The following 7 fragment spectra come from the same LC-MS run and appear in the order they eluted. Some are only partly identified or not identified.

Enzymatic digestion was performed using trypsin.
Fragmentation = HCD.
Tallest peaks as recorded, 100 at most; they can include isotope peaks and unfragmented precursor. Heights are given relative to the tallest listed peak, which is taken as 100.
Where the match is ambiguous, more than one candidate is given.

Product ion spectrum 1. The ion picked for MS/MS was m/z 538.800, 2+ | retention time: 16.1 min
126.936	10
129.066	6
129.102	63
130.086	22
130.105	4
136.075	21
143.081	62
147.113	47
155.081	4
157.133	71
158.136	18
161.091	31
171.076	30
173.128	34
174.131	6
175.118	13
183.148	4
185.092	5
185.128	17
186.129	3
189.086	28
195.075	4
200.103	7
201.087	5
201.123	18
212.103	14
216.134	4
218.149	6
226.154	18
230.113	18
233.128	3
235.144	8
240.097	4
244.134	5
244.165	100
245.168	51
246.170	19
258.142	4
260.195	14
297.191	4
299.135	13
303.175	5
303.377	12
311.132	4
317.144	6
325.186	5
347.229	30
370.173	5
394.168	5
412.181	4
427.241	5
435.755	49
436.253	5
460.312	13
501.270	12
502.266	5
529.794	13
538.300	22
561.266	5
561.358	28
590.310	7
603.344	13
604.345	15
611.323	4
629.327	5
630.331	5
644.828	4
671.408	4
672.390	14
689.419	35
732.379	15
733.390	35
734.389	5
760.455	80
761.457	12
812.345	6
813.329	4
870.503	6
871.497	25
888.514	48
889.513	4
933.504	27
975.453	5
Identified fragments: 147.113 [y1 +K], 260.195 [y2 +L], 347.229 [y3 +S], 460.312 [y4 +L], 561.358 [y5 +T], 689.419 [y6 +Q], 760.455 [y7 +A], 888.514 [y8 +Q], 189.086 [b2 +ST], 317.144 [b3 +Q], 129.102 [y1-H2O], 130.086 [y1-NH3], 671.408 [y6-H2O], 672.390 [y6-NH3], 870.503 [y8-H2O], 435.755 [y8-H2O^2+], 171.076 [b2-H2O], 299.135 [b3-H2O], 370.173 [b4-H2O], 161.091 [a2], 529.794 [prec-H2O^2+], 173.128 [internal LS-CO], 200.103 [internal QA], 201.123 [internal LS], 212.103 [internal TQ-H2O], 230.113 [internal TQ], 130.105 [y1-H2O M+1], 174.131 [internal LS-CO M+1], 436.253 [y8-H2O^2+ M+1], 761.457 [y7 M+1], 889.513 [y8 M+1]
Best candidate: STQAQTLSLK, probability 0.99
Mods: none
Monoisotopic mass: 1075.5873 Da

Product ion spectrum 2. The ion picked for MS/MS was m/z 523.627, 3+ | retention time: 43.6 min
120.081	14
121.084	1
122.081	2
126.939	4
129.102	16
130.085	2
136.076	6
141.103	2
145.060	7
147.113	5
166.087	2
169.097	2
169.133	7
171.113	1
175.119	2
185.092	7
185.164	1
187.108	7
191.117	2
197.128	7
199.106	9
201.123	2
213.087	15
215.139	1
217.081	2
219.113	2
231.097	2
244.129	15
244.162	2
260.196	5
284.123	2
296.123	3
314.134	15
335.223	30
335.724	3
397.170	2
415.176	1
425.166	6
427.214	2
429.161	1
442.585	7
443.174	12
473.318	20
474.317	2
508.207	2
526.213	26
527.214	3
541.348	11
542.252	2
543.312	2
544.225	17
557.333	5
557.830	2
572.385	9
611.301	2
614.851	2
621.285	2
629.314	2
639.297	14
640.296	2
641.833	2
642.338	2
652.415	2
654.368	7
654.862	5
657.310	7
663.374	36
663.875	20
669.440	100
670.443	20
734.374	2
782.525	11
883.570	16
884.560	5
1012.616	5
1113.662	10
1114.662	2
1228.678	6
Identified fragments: no assignments
Best candidate: none found

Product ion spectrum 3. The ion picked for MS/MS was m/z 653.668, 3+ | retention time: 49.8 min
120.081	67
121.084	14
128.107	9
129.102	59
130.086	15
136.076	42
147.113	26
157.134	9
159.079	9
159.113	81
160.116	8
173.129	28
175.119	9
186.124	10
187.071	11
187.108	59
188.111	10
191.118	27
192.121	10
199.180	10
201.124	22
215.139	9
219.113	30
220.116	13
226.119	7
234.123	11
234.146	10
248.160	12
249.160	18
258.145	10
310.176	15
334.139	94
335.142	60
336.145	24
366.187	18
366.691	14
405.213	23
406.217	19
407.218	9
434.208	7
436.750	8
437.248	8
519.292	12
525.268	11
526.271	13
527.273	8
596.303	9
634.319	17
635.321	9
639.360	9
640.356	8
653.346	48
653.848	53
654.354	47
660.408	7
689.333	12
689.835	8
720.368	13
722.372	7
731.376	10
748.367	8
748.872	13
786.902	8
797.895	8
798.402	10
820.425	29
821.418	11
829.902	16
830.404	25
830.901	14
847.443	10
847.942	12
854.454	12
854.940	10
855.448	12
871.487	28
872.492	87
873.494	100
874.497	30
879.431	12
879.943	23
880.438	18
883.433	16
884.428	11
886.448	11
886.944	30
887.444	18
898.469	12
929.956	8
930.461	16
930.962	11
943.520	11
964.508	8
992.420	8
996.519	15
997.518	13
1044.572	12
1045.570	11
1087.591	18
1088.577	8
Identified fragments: 147.113 [y1 +K], 248.160 [y2 +T], 722.372 [y6], 964.508 [y8 +NK], 748.367 [y13^2+], 829.902 [y14^2+ +Y], 886.448 [y15^2+ +L], 187.108 [b2 +SV], 129.102 [y1-H2O], 130.086 [y1-NH3], 159.113 [a2], 136.076 [Imm-Y], 160.116 [a2 M+1], 188.111 [b2 M+1], 748.872 [y13^2+ M+1], 830.404 [y14^2+ M+1], 830.901 [y14^2+ M+2], 886.944 [y15^2+ M+1], 887.444 [y15^2+ M+2]
Best candidate: SVLYDDSTINKVEM[Oxidation]VTK via the M+1 peak, probability 0.95
Mods: oxidation on M14
Monoisotopic mass: 1956.9714 Da

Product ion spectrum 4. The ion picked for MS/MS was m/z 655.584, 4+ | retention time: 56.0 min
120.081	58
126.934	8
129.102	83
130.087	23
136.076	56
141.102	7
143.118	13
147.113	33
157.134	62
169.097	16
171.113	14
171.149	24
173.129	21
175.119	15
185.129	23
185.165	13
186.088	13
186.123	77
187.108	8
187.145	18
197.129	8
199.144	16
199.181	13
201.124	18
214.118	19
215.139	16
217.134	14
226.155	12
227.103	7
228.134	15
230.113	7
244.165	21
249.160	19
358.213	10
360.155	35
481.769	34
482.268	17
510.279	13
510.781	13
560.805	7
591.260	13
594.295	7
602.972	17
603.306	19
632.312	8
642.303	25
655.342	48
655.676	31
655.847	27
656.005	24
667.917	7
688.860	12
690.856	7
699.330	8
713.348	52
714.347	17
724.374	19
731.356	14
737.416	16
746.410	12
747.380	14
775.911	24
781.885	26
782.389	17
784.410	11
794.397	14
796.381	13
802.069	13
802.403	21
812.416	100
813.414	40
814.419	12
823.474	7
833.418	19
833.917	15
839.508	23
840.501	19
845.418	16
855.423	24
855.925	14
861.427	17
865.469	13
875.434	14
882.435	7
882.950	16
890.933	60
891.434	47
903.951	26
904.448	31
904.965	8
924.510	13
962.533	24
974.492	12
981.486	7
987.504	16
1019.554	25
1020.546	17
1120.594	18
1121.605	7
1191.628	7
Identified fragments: 147.113 [y1 +K], 737.416 [y6], 865.469 [y8 +GA], 962.533 [y9 +P], 481.769 [y9^2+], 1019.554 [y10 +G], 510.279 [y10^2+], 1120.594 [y11 +T], 560.805 [y11^2+], 1191.628 [y12 +A], 688.860 [y14^2+ +GQ], 724.374 [y15^2+ +A], 781.885 [y16^2+ +D], 855.423 [y17^2+ +F], 903.951 [y18^2+ +P], 602.972 [y18^3+], 171.113 [b2 +LG], 713.348 [b7], 812.416 [b8 +V], 129.102 [y1-H2O], 130.087 [y1-NH3], 794.397 [b8-H2O], 143.118 [a2], 230.113 [internal ATG], 360.155 [internal PFD], 120.081 [Imm-F], 482.268 [y9^2+ M+1], 510.781 [y10^2+ M+1], 603.306 [y18^3+ M+1], 714.347 [b7 M+1], 782.389 [y16^2+ M+1], 813.414 [b8 M+1], 814.419 [b8 M+2], 855.925 [y17^2+ M+1], 904.448 [y18^2+ M+1], 1121.605 [y11 M+1]
Best candidate: LGPKDSDVPFDAGQATGPGASVEFKK via the M+1 peak, probability 0.99
Mods: none
Monoisotopic mass: 2617.3024 Da

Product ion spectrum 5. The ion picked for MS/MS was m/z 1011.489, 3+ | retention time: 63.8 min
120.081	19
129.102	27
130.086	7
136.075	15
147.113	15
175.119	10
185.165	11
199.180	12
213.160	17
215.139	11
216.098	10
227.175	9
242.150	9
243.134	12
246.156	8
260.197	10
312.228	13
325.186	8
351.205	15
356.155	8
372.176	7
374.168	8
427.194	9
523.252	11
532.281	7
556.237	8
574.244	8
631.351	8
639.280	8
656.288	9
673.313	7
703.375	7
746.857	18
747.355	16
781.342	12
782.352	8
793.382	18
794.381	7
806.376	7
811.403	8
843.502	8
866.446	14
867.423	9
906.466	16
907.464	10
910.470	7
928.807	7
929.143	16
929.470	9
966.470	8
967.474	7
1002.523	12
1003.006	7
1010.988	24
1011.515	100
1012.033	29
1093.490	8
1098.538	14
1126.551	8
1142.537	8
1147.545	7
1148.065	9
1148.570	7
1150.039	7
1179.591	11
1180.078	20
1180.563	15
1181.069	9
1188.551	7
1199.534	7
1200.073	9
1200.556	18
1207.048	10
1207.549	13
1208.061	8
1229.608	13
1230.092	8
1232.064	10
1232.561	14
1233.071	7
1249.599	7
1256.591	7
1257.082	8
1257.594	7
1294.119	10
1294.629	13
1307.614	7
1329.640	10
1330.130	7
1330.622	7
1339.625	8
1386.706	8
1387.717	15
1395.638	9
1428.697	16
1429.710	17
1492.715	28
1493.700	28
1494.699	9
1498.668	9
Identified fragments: 147.113 [y1 +K], 351.205 [y3 +GF], 523.252 [y5 +GD], 793.382 [y8 +GNV], 906.466 [y9 +L], 1395.638 [y13], 1492.715 [y14 +P], 746.857 [y14^2+], 1098.538 [y20^2+], 1180.078 [y21^2+ +Y], 1229.608 [y22^2+ +V], 1294.119 [y23^2+ +E], 1329.640 [y24^2+ +A], 374.168 [b4], 574.244 [b6 +AE], 673.313 [b7 +V], 129.102 [y1-H2O], 130.086 [y1-NH3], 1148.065 [y21-CH4SO^2+], 356.155 [b4-H2O], 427.194 [b5-H2O], 556.237 [b6-H2O], 656.288 [b7-NH3], 120.081 [Imm-F], 136.075 [Imm-Y], 747.355 [y14^2+ M+1], 794.381 [y8 M+1], 907.464 [y9 M+1], 1148.570 [y21-CH4SO^2+ M+1], 1294.629 [y23^2+ M+1]
Best candidate: ASNTAEVYFDN[Deamidated]VKVPM[Oxidation]ENVLGNVGDGFK via the M+1 peak, probability 0.70 / ASNTAEVYFDNVKVPM[Oxidation]EN[Deamidated]VLGNVGDGFK via the M+1 peak, probability 0.20

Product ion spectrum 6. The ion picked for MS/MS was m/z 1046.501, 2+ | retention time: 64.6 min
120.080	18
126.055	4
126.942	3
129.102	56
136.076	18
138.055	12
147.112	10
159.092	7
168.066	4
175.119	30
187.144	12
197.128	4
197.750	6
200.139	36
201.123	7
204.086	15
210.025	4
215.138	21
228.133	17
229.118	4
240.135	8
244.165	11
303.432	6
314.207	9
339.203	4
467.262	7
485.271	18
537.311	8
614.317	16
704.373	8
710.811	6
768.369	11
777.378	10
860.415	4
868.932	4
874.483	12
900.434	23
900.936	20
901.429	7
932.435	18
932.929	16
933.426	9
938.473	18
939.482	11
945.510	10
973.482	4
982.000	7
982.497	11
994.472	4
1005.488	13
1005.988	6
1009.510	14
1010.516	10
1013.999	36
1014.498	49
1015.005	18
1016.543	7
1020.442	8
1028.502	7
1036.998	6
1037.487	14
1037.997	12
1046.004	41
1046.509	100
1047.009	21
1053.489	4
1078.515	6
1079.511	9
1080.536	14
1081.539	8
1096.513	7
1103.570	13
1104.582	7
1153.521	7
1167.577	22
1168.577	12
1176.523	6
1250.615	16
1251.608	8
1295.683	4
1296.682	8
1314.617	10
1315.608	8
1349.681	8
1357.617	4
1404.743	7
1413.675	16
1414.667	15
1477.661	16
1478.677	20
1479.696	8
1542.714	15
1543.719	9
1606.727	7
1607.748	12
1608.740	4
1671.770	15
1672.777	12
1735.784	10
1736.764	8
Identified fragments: 175.119 [y1 +R], 768.369 [y6], 938.473 [y8 +GL], 1009.510 [y9 +A], 1080.536 [y10 +A], 1167.577 [y11 +S], 1314.617 [y12 +M[Oxidation]], 1477.661 [y13 +Y], 1606.727 [y14 +E], 1735.784 [y15 +E], 932.435 [y16^2+ +K], 228.133 [b2 +NI], 485.271 [b4 +KE], 614.317 [b5 +E], 777.378 [b6 +Y], 1153.521 [b10], 1250.615 [y12-CH4SO], 1413.675 [y13-CH4SO], 1542.714 [y14-CH4SO], 1671.770 [y15-CH4SO], 900.434 [y16-CH4SO^2+], 339.203 [b3-NH3], 467.262 [b4-H2O], 860.415 [b7-CH4SO], 200.139 [a2], 1013.999 [prec-CH4SO^2+], 1036.998 [prec-H2O^2+], 1037.487 [prec-NH3^2+], 120.080 [Imm-F], 136.076 [Imm-Y], 900.936 [y16-CH4SO^2+ M+1], 932.929 [y16^2+ M+1], 933.426 [y16^2+ M+2], 939.482 [y8 M+1], 1010.516 [y9 M+1], 1014.498 [prec-CH4SO^2+ M+1], 1015.005 [prec-CH4SO^2+ M+2], 1037.997 [prec-NH3^2+ M+1], 1081.539 [y10 M+1], 1168.577 [y11 M+1], 1414.667 [y13-CH4SO M+1], 1478.677 [y13 M+1], 1543.719 [y14-CH4SO M+1], 1672.777 [y15-CH4SO M+1]
Best candidate: NIKEEYM[Oxidation]SAAGLSMLFDR via the M+1 peak, probability 0.99
Mods: oxidation on M7
Monoisotopic mass: 2089.9813 Da

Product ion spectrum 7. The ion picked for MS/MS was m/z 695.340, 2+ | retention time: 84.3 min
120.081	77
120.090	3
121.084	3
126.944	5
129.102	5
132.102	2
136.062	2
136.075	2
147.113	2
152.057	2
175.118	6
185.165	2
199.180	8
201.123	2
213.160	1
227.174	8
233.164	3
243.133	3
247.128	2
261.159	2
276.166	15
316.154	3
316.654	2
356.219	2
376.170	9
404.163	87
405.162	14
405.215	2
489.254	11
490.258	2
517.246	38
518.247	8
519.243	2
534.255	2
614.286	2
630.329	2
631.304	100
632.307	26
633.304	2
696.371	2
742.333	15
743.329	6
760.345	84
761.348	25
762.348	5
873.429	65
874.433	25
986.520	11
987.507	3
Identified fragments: 175.118 [y1 +R], 276.166 [y2 +T], 534.255 [y4 +EE], 631.304 [y5 +P], 316.154 [y5^2+], 760.345 [y6 +E], 873.429 [y7 +I], 986.520 [y8 +L], 404.163 [b3 +C[Pyro-carbamidomethyl]LF], 517.246 [b4 +L], 630.329 [b5 +I], 742.333 [y6-H2O], 376.170 [a3], 489.254 [a4], 199.180 [internal LI-CO], 227.174 [internal LI], 233.164 [internal LF-CO], 243.133 [internal IE], 261.159 [internal LF], 356.219 [internal LIE], 120.081 [Imm-F], 121.084 [Imm-F M+1], 316.654 [y5^2+ M+1], 490.258 [a4 M+1], 518.247 [b4 M+1], 632.307 [y5 M+1], 633.304 [y5 M+2], 761.348 [y6 M+1], 762.348 [y6 M+2], 874.433 [y7 M+1]
Best candidate: C[Pyro-carbamidomethyl]LFLIEPEETR, probability 0.70